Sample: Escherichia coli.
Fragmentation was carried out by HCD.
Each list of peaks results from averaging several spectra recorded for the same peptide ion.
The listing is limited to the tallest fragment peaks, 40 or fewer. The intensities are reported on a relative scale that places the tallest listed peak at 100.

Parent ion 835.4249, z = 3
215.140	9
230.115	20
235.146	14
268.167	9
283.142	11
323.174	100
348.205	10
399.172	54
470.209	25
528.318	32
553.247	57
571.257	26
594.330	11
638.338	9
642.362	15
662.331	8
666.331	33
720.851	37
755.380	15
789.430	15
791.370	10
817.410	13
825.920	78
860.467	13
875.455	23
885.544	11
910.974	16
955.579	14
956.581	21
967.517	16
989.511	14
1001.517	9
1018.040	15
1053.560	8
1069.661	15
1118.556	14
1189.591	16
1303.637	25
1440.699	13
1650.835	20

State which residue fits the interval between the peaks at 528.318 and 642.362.
The gap equals 114.044 and corresponds to asparagine (N), which has a residue mass of 114.043.

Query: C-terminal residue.
Lysine, written K.

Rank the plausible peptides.
Q[Gln->pyro-Glu]VGMATLAVPIHNAEEAFNPNAVK (confidence 99%)

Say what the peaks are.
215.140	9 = int(TL)
230.115	20 = ?
235.146	14 = ?
268.167	9 = int(AVP)
283.142	11 = int(PNA)
323.174	100 = ?
348.205	10 = int(PIH)
399.172	54 = b4
470.209	25 = b5
528.318	32 = y5
553.247	57 = b6-18
571.257	26 = b6
594.330	11 = ?
638.338	9 = ?
642.362	15 = y6
662.331	8 = int(PIHNAE)
666.331	33 = b7-18
720.851	37 = y13(2+)
755.380	15 = b8
789.430	15 = y7
791.370	10 = ?
817.410	13 = y15-17(2+)
825.920	78 = y15(2+)
860.467	13 = y8
875.455	23 = y16(2+)
885.544	11 = ?
910.974	16 = y17(2+)
955.579	14 = ?
956.581	21 = ?
967.517	16 = y18(2+)
989.511	14 = y9
1001.517	9 = ?
1018.040	15 = y19(2+)
1053.560	8 = y20(2+)
1069.661	15 = ?
1118.556	14 = y10
1189.591	16 = y11
1303.637	25 = y12
1440.699	13 = y13
1650.835	20 = y15

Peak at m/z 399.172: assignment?
The ion at m/z 399.172 is b4, corresponding to the first 4 residues (QVGM), charge 1+.